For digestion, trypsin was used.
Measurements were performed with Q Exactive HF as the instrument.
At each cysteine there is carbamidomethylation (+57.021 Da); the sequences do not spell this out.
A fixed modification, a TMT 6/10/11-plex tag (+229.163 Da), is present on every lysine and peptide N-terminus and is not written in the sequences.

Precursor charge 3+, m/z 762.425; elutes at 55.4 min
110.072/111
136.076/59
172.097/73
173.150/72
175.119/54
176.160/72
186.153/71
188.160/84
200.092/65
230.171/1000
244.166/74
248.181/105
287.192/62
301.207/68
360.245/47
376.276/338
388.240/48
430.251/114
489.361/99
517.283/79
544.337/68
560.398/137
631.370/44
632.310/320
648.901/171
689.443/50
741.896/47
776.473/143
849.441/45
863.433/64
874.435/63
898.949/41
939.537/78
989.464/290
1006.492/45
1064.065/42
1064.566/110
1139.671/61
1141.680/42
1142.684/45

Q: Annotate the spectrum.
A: {"136.076": "Y immonium", "230.171": "intact tag", "287.192": "b(1)", "360.245": "a(2)", "376.276": "y(1)", "388.240": "b(2)", "489.361": "y(2)", "517.283": "b(3)", "560.398": "y(3)", "632.310": "b(4)", "648.901": "y(7)++", "689.443": "y(4)", "776.473": "y(5)", "863.433": "b(11)++", "874.435": "b(6)", "898.949": "b(12)++", "939.537": "y(6)", "989.464": "b(7)"}

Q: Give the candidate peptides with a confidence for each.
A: GTEDELDKYSEALK
Confidence: 99%

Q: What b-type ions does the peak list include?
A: b1, b2, b3, b4, b6, b7, b11 and b12.

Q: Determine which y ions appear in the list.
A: y1, y2, y3, y4, y5, y6 and y7.

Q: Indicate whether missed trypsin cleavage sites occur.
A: 1 found, after K8.